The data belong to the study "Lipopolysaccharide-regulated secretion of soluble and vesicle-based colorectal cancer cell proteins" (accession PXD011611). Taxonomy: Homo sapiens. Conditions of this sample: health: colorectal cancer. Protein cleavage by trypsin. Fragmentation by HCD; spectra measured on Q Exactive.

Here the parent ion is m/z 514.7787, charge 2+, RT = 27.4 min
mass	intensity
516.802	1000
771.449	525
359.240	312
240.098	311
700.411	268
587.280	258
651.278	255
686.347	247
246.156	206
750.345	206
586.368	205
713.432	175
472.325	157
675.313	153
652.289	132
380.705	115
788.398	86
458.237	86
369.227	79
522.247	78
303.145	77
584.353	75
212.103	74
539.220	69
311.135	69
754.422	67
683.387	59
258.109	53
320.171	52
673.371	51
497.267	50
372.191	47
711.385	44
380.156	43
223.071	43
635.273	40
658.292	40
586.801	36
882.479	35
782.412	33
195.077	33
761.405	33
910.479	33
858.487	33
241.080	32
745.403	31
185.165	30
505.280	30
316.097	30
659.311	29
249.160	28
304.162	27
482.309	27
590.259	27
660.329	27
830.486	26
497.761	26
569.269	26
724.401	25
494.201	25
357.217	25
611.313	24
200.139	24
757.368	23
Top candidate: EQANNILAR
Posterior probability: 99%
Modifications: none | Chemical formula: C42H73N15O15 | Intensity explained: 36% | Bond coverage: 6 of 8 | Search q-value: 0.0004 | Source protein: Coagulation factor X (F10, P00742) | Location: 29-37 | Species: Homo sapiens | Measured neutral mass: 1027.543 Da
Annotated peaks: b(2)-H2O+ = 240.098, b(2)-NH3+ = 241.080, y(2)+ = 246.156, b(2)+ = 258.109, b(3)-H2O+ = 311.135, y(3)+ = 359.240, y(4)+ = 472.325, b(5)-H2O+ = 539.220, y(5)+ = 586.368, y(6)-NH3+ = 683.387, y(6)+ = 700.411, y(7)-NH3+ = 754.422, y(7)+ = 771.449, y(8)-NH3+ = 882.479
Probable co-eluting peptide: VKEGM(+15.99)NIVEAM(+15.99)ER, 3+, precursor 513.25. Ions: y(2)+ = 304.162, b(3)+ = 357.217, y(5)+ = 651.278, b(6)+ = 675.313, y(6)+ = 750.345, b(7)+ = 788.398